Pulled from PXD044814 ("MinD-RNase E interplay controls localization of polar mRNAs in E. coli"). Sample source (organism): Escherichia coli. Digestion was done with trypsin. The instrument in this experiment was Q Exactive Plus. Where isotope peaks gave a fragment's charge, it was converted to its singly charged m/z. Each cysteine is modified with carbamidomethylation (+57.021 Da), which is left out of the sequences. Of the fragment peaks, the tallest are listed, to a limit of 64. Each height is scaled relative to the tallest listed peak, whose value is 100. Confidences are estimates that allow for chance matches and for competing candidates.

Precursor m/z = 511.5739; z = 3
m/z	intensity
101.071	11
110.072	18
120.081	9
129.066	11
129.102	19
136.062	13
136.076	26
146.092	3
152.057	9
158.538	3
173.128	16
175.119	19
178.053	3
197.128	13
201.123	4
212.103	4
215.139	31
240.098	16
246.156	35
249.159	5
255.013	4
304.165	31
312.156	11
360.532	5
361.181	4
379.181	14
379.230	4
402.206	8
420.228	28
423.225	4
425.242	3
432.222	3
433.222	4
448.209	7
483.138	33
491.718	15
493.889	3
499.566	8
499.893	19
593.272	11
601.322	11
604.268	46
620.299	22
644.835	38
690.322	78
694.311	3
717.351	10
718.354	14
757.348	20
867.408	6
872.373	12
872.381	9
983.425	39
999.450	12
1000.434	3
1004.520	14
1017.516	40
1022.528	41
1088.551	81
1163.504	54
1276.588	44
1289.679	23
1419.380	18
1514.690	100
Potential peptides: {"QQLYQDHQWMR": 0.99}
Chemical formula: C67H97N21O19S
Calculated monoisotopic mass: 1531.6990 Da
Error: +0.5 ppm
Intensity explained: 23%
Bonds covered: 7 of 10
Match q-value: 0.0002
Order taken from the database: Q8-M10
Fragment matches:
y1: 175.119
y4: 620.299
y5: 757.348
y5(2+): 379.181
y6: 872.381
y7: 1000.434
y8: 1163.504
y9: 1276.588
y7-H2O(2+): 491.718
y10-NH3(2+): 694.311
b2-NH3: 240.098
b7-H2O(2+): 448.209
a1: 101.071
immonium H: 110.072
immonium Y: 136.076